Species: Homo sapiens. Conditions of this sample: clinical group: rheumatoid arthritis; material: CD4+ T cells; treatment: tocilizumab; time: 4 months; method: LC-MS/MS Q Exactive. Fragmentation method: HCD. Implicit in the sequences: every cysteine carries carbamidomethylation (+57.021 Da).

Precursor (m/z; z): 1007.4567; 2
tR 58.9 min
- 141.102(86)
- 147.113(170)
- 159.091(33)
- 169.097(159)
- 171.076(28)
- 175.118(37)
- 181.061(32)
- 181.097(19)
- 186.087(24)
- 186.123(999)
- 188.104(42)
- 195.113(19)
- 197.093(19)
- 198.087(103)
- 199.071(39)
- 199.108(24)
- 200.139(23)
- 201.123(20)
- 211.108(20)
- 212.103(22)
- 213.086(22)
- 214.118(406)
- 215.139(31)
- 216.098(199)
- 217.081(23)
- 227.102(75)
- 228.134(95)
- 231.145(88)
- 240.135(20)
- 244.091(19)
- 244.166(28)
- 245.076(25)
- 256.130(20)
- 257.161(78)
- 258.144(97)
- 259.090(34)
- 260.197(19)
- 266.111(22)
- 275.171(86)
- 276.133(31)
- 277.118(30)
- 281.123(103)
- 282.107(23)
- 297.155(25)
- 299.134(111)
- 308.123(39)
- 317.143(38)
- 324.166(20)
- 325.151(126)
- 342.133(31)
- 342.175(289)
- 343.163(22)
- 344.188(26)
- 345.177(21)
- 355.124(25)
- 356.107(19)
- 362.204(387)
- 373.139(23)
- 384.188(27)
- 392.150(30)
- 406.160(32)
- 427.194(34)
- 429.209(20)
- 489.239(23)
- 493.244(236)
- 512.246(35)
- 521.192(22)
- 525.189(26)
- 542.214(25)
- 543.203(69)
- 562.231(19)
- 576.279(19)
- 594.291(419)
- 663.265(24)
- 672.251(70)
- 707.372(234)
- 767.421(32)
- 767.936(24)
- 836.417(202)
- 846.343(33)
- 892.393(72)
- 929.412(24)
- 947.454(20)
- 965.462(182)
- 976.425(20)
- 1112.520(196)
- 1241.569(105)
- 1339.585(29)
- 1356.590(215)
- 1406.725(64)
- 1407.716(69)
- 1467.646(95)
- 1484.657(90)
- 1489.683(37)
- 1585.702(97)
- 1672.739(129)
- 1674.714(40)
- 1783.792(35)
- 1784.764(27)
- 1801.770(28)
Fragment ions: 147.11 y1 +K; 275.17 y2 +Q; 362.20 y3 +S; 493.24 y4 +M; 594.29 y5 +T; 707.37 y6 +L; 836.42 y7 +E; 965.46 y8 +E; 1112.52 y9 +F; 1241.57 y10 +E; 1356.59 y11 +D; 1484.66 y12 +Q; 1585.70 y13 +T; 1672.74 y14 +S; 214.12 b2 +NV; 342.18 b3 +Q; 429.21 b4 +S; 257.16 y2-H2O; 258.14 y2-NH3; 344.19 y3-H2O; 345.18 y3-NH3; 576.28 y5-H2O; 947.45 y8-H2O; 1339.59 y11-NH3; 892.39 y15-NH3(2+); 197.09 b2-NH3; 324.17 b3-H2O; 325.15 b3-NH3; 512.25 b5-H2O; 186.12 a2; 188.10 internal QS-CO; 198.09 internal QS-H2O; 200.14 internal VQ-CO; 215.14 internal LT; 216.10 internal QS; 217.08 internal DE-CO; 228.13 internal VQ; 244.09 internal QD; 245.08 internal DE; 259.09 internal EE; 277.12 internal EF; 299.13 internal QST-H2O; 317.14 internal QST; 406.16 internal EFE
Possible peptides:
- NVQSTQDEFEELTMSQK	99%
Monoisotopic mass: 2012.8997 Da | Error: -0.4 ppm | Share of listed intensity explained: 74% | Cleavages seen: 15 of 16 | From protein: Deoxycytidine kinase (DCK, P27707) | Protein positions: 60-76 | Residues whose order the peaks leave open: N1-V2